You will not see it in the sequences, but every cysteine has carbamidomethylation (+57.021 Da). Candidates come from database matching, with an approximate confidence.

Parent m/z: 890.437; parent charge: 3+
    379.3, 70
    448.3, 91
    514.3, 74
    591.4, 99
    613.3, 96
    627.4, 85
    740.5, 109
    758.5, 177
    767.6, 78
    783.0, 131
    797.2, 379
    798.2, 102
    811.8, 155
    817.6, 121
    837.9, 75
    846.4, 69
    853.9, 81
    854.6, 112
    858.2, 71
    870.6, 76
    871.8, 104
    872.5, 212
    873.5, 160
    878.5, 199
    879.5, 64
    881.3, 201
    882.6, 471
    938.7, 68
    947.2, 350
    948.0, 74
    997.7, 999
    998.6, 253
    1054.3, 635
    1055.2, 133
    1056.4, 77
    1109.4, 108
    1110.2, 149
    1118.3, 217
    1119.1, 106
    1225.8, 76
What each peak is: 758.5 is b7-H2O, 767.6 is y6, 797.2 is y14++, 817.6 is y22+++, 853.9 is y15++, 882.6 is y16++ or y7, 947.2 is y17++, 997.7 is y18++, 1054.3 is y19++, 1118.3 is y20++, 1225.8 is y22++
Call: FASQQLTEGNPNIADLSDTHRPTR picked at isotope +1 (prob. 20%); or FASQQLTEGN[+0.9840]PNIADLSDTHRPTR (prob. 15%); or FASQQLTEGNPN[+0.9840]IADLSDTHRPTR (prob. 10%); or FASQQ[+0.9840]LTEGNPNIADLSDTHRPTR (prob. 5%); or something unlisted (prob. 50%)

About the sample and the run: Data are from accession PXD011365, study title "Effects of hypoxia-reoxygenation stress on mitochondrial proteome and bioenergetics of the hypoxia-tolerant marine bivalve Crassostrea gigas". The material is from Magallana gigas. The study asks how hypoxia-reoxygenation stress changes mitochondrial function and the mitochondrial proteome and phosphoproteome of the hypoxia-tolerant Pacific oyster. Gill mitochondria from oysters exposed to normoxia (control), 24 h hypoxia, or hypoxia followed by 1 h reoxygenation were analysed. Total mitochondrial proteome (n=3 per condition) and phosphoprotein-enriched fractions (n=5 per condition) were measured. Sample conditions: material: gill mitochondria; extract: phosphoprotein-enriched mitochondrial proteins. Protease used: trypsin. Fragment m/z values are accurate only to about 0.5.